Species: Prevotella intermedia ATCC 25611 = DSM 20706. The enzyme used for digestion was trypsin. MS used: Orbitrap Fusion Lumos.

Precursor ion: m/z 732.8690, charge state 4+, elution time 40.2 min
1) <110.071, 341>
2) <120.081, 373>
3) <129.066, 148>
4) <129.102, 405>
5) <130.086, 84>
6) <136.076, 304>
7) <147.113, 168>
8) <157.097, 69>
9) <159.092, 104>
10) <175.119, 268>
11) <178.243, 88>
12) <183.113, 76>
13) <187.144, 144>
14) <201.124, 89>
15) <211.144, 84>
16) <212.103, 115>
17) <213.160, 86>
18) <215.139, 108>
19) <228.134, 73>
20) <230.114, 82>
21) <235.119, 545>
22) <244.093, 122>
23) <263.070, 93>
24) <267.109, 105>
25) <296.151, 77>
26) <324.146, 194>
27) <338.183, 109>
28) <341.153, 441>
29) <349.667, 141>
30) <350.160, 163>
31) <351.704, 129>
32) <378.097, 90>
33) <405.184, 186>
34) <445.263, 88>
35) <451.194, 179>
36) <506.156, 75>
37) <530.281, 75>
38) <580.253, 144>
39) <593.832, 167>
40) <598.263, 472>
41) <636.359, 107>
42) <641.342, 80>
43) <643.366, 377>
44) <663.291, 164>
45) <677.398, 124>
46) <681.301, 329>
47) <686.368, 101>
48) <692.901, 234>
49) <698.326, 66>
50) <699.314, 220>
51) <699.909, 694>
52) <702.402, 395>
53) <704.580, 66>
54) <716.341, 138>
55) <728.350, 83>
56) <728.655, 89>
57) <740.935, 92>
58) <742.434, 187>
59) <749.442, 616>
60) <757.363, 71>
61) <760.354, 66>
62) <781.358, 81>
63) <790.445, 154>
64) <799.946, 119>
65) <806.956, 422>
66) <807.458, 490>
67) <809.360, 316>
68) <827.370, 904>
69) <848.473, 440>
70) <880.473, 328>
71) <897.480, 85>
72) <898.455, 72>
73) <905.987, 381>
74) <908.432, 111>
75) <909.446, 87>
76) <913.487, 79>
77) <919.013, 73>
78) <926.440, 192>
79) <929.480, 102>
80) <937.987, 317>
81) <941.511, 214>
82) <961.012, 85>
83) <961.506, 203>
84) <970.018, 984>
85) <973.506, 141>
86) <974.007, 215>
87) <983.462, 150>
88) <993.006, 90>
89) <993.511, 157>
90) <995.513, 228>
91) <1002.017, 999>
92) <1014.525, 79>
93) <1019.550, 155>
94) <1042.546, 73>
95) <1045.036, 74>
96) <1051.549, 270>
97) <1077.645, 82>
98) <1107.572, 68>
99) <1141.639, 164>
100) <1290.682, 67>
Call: none found
Measured neutral mass: 2927.447 Da